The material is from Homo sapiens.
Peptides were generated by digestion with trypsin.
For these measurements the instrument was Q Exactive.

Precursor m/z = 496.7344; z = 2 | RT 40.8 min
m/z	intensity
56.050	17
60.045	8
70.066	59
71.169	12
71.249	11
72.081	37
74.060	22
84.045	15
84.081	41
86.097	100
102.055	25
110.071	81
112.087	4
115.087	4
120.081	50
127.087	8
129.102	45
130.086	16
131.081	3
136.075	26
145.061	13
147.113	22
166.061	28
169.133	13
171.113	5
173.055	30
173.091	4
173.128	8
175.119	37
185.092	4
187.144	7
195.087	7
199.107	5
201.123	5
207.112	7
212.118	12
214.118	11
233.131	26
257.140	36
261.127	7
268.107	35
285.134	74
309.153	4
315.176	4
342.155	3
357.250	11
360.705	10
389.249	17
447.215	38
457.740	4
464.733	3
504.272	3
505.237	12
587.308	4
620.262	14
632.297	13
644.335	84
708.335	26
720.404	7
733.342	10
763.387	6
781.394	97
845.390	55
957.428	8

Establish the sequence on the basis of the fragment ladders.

With a charge of 2+, the precursor at m/z 496.7344 amounts to 991.454 Da as a neutral molecule.

From a start of water plus a proton (19.018), the y ions read from the C-terminal end:
y1 175.119: +156.101 = R
y3 389.249: +214.130 = a gap (could be L/I + T, in either order)
y4 504.272: +115.023 = D
y6 708.335: +204.063 = a gap (could be C + T, or G + M(+15.99), in either order)
y7 845.390: +137.055 = H
Remaining mass between the last y ion and MH+: 147.07 = F

b ladder from the N-terminus, baseline proton = 1.007:
b2 285.134: +284.127 = a gap (could be F + H, in either order)
b3 342.155: +57.021 = G

Joining the ladders at b 342.155 and y 504.272: 147.04 = M(+15.99)

Together the steps give FHGM(+15.99)D{214.130}R, with each open stretch written as its mass.

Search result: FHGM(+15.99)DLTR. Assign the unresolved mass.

214.130: LT, 214.132 by calculation
Calculated mass 991.455 Da; observed 991.454 Da.

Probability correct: 99%
Identified fragments: imm. L/I at 86.097 | y7-CH4SO at 781.394 | y6-CH4SO at 644.335 | imm. H at 110.071 | b2 at 285.134 | y7 at 845.390 | imm. F at 120.081 | y1 at 175.119 | a2 at 257.140 | y6 at 708.335 | imm. T at 74.060 | y3 at 389.249 | imm. R-NH3 at 112.087 | y5-CH4SO at 587.308 | y4 at 504.272 | parent-CH4SO^2 at 464.733 | b3 at 342.155